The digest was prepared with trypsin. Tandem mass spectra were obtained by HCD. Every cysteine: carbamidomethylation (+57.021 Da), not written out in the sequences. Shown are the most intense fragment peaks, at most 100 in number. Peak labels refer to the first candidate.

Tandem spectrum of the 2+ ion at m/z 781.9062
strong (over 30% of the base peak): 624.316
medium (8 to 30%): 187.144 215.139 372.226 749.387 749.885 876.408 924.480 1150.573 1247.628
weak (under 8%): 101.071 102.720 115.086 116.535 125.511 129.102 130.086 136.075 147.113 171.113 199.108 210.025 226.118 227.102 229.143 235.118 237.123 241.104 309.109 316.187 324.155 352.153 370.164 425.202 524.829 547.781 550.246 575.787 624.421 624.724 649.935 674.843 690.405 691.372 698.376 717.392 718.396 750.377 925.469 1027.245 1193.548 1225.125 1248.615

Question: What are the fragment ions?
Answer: 147.113 y(1) +K | 372.226 y(3) +PQ | 698.376 y(7) | 924.480 y(9) +PE | 1150.573 y(11) +PE | 575.787 y(11)²⁺ | 1247.628 y(12) +P | 624.316 y(12)²⁺ | 674.843 y(13)²⁺ +T | 215.139 b(2) +TI | 316.187 b(3) +T | 129.102 y(1)-H2O | 130.086 y(1)-NH3 | 187.144 a(2) | 171.113 TP-CO internal | 199.108 TP internal | 226.118 PQ internal | 227.102 PE internal | 324.155 PPE internal | 425.202 TPPE internal | 550.246 PPEPE internal | 101.071 immonium Q

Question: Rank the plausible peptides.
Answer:
1) TITPPEPEPTGAPQK, probability 0.99

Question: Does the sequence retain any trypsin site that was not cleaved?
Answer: Missed cleavages: none.